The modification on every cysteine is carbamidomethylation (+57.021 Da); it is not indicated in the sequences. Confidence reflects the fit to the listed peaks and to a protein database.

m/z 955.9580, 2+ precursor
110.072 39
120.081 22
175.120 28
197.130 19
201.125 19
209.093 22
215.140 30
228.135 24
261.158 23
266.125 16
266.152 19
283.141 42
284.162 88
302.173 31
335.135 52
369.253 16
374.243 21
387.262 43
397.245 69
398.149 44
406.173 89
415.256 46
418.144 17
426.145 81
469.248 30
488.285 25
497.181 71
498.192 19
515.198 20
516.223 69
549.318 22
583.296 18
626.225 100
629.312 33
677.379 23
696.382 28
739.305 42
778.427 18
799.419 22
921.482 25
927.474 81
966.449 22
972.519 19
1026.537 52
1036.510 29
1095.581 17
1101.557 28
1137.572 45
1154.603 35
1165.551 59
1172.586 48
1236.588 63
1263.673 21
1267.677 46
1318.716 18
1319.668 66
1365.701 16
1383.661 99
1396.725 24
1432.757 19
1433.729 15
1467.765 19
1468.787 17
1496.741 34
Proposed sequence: EPGCAELQVGAAVLHQTM, confident, 99%
Modified residues: only the fixed ones
Matched intensity: 38%
Bonds covered: 9 of 17
Species: Gallus gallus
Neutral mass: 1909.901 Da
Termini: one end was not made by the enzyme
Peak identities:
110.072: imm(H)
209.093: b2-H2O
228.135: internal VGA
426.145: b4-H2O
497.181: b5-H2O
515.198: b5
516.223: y4
626.225: b6-H2O
629.312: y5
739.305: b7-H2O
799.419: y7
927.474: y9
966.449: b9-H2O
1026.537: y10
1137.572: y11-NH3
1154.603: y11
1165.551: b12-H2O
1267.677: y12
1396.725: y13
1467.765: y14

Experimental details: Recorded for this sample: organism: Gallus gallus; fraction: high-pH fraction 7. The proteins underwent trypsin digestion. Setup: Q Exactive, HCD.